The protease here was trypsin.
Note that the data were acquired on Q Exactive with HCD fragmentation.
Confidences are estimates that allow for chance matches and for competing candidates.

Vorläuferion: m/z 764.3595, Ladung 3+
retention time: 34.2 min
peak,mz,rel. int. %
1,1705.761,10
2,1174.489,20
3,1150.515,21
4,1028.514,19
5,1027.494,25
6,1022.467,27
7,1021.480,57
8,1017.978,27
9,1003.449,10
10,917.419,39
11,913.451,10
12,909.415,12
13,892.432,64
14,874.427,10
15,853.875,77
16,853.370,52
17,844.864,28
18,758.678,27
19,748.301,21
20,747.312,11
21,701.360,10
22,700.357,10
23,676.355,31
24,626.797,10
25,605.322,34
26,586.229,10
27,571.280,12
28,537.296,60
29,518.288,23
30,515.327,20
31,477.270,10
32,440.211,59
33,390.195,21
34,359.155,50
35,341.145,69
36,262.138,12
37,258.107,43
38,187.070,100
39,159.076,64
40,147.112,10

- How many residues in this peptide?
  Residue count: 21.

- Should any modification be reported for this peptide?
  Modifications to report: none.

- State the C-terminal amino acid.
  It is lysine (K).

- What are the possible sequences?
  #1 DAATVKPTENNEEESASKQDK [99%]

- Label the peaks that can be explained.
  147.112 is y1 | 159.076 is a2 | 187.070 is b2 | 258.107 is b3 | 262.138 is y2 | 341.145 is b4-H2O | 359.155 is b4 | 390.195 is y3 | 440.211 is b5-H2O | 518.288 is y4 | 571.280 is b11^2+ | 605.322 is y5 | 626.797 is b12-H2O^2+ | 676.355 is y6 | 758.678 is precursor-NH3^3+ | 844.864 is y15-NH3^2+ | 853.370 is y15^2+ | 853.875 is y15^2+ 13C | 874.427 is y8-H2O | 892.432 is y8 | 913.451 is b9 | 917.419 is y16^2+ | 1003.449 is y9-H2O | 1021.480 is y9 | 1027.494 is b10 | 1150.515 is y10 | 1705.761 is y15

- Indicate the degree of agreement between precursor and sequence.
  The deviation from the calculated m/z of 764.3593 is +0.3 ppm.

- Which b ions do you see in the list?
  b2, b3, b4, b9, b10 and b11.

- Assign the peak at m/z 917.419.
  What appears at m/z 917.419 is y16^2+, namely the last 16 residues (KPTENNEEESASKQDK), charge 2+.